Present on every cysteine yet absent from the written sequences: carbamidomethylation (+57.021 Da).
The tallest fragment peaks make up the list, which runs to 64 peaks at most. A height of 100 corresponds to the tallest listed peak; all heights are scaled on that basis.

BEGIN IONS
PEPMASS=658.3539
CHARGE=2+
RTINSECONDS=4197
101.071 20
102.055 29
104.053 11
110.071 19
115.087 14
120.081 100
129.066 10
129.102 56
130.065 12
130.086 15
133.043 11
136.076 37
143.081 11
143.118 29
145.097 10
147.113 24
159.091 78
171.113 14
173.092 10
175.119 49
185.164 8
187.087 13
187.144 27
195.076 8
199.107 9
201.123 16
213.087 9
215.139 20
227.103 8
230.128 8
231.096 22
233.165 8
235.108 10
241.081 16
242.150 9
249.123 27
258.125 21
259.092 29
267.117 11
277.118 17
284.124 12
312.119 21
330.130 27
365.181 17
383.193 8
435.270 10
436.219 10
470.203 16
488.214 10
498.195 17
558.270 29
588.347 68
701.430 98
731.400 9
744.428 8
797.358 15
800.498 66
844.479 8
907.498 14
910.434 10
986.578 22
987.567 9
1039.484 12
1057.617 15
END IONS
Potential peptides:
- EEAWVIGSVVAR	99%
Chemical formula: C59H94N16O18
Calculated monoisotopic mass: 1314.6932 Da
Explained intensity: 45%
From protein: Trifunctional purine biosynthetic protein adenosine-3 (GART, P22102)
Protein positions: 758-769
Precursor neutral mass: 1314.693 Da
Interpreted peaks: 701.430: y(7)+, 159.091: imm(W), 588.347: y(6)+, 800.498: y(8)+, 175.119: y(1)+, 143.118: int IG-CO, 259.092: b(2)+, 102.055: a(1)+, 330.130: b(3)+, 986.578: y(9)+, 231.096: a(2)+, 258.125: int AW, 312.119: b(3)-H2O+, 498.195: b(4)-H2O+, 241.081: b(2)-H2O+, 1057.617: y(10)+, 171.113: int IG, 230.128: int AW-CO

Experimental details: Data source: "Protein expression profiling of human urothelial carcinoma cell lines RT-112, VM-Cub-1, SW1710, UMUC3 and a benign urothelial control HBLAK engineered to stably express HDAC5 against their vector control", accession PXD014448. Source organism: Homo sapiens. Sample conditions: strain: RT-112; material: cultured cells; genotype: empty vector control; health: urothelial carcinoma; medium: DMEM GlutaMAX with 10% fetal calf serum. Protease used: trypsin. The instrument was Q Exactive, and the fragmentation method was HCD.